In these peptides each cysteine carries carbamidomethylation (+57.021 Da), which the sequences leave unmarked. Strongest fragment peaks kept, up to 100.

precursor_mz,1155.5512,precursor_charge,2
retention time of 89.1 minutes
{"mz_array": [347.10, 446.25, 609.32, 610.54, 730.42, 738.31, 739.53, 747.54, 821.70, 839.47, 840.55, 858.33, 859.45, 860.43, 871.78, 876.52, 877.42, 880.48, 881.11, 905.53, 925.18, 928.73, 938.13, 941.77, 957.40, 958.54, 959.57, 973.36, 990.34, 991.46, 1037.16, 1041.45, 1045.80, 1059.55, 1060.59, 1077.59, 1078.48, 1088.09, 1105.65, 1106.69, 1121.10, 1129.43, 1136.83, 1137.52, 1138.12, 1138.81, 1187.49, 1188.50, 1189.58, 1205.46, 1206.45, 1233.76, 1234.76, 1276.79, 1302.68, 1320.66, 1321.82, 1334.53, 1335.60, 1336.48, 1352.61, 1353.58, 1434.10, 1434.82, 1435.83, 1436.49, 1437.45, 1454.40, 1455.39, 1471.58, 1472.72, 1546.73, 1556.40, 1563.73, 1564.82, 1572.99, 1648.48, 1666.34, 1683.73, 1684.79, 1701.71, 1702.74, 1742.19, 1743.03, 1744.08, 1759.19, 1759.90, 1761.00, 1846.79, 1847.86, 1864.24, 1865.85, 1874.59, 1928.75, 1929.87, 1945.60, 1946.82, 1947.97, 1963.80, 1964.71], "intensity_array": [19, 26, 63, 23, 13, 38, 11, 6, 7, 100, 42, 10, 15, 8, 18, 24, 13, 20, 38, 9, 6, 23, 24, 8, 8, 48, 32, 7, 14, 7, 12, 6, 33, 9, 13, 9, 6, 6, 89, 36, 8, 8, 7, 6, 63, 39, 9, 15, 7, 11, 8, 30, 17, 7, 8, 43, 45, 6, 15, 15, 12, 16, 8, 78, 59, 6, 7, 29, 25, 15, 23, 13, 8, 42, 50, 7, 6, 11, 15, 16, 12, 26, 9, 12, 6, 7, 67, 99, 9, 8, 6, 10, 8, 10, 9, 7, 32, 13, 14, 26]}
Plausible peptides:
1) GYSENPVENSQFLTEYVATR(+6.02) | 90%
Modifications: a heavy SILAC label on R20; Elemental formula: C95[13C]6H150N26O36; Theoretical neutral mass: 2309.0907 Da; Explained intensity: 42%; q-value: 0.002; Protein match: Mitogen-activated protein kinase SLT2/MPK1 (SLT2, Q00772); Protein positions: 177-196; Taxon: Saccharomyces cerevisiae; Precursor neutral mass: 2309.088 Da
Matched peaks: 730.42 [b7-NH3], 858.33 [b8-H2O], 859.45 [b8-NH3], 860.43 [b8-NH3+i], 876.52 [b8], 877.42 [b8+i], 880.48 [y15^2], 958.54 [y8], 959.57 [y8+i], 973.36 [b9-NH3], 990.34 [b9], 991.46 [b9+i], 1045.80 [y18^2], 1077.59 [b10], 1078.48 [b10+i], 1105.65 [y9], 1106.69 [y9+i], 1187.49 [b11-H2O], 1188.50 [b11-NH3], 1189.58 [b11-NH3+i], 1205.46 [b11], 1206.45 [b11+i], 1233.76 [y10], 1234.76 [y10+i], 1302.68 [y11-H2O], 1320.66 [y11], 1334.53 [b12-H2O], 1335.60 [b12-NH3], 1336.48 [b12-NH3+i], 1352.61 [b12], 1434.82 [y12], 1435.83 [y12+i], 1546.73 [y13-NH3], 1563.73 [y13], 1564.82 [y13+i], 1759.90 [y15]

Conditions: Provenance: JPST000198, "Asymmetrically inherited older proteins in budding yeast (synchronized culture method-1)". Biological source: Saccharomyces cerevisiae. Alpha-factor G1 arrest, one synchronized cycle with stable isotope amino acid pulse labelling of new proteins, separation of mother and daughter cells, protein fractionation into up to 24 fractions, LC-MS/MS on LTQ Orbitrap. Sample conditions: material: daughter cells; treatment: alpha-factor synchronization; time: one cell cycle after G1 release; fraction: fraction 3. Protease used: trypsin. The mass spectrometer used for acquisition was LTQ Orbitrap. MS2 resolution: low (0.5 m/z tolerance).